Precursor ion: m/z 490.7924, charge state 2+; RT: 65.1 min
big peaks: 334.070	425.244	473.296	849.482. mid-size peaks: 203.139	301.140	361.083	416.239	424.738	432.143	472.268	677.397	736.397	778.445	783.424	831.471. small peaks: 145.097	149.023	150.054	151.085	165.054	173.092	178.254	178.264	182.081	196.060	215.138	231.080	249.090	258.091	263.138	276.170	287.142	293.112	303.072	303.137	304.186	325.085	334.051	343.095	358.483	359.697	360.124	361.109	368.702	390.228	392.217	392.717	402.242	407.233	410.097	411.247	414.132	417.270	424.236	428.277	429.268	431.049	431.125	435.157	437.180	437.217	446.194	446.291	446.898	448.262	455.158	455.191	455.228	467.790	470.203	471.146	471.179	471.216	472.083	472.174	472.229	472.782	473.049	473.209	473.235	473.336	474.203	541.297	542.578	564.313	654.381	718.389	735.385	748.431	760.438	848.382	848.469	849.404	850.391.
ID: IAHLEITAL
Confidence: high, 99%
Modifications: none
Elemental formula: C45H77N11O13
Calculated monoisotopic mass: 979.5702 Da
Explained intensity: 35%
Cleavages seen: 4 of 8
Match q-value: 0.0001
From protein: Tetratricopeptide repeat protein 14 (TTC14, Q96N46)
Position in protein: 156-164
Species: Homo sapiens
Precursor neutral mass: 979.570 Da
Residues whose order the peaks leave open: I1-E5
Labelled peaks: 203.139 = y2; 304.186 = y3; 417.270 = y4; 564.313 = b5; 677.397 = b6; 778.445 = b7; 849.482 = b8; 425.244 = b8++; 760.438 = b7-H2O; 831.471 = b8-H2O; 416.239 = b8-H2O++

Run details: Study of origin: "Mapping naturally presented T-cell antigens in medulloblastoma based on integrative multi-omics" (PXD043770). Organism: Homo sapiens. Sample details: material: brain tumor tissue; clinical group: medulloblastoma; extract: HLA class I immunoprecipitation (W6/32). Peptides analyzed as is, no protease digest. These are CID spectra acquired on Orbitrap Fusion Lumos.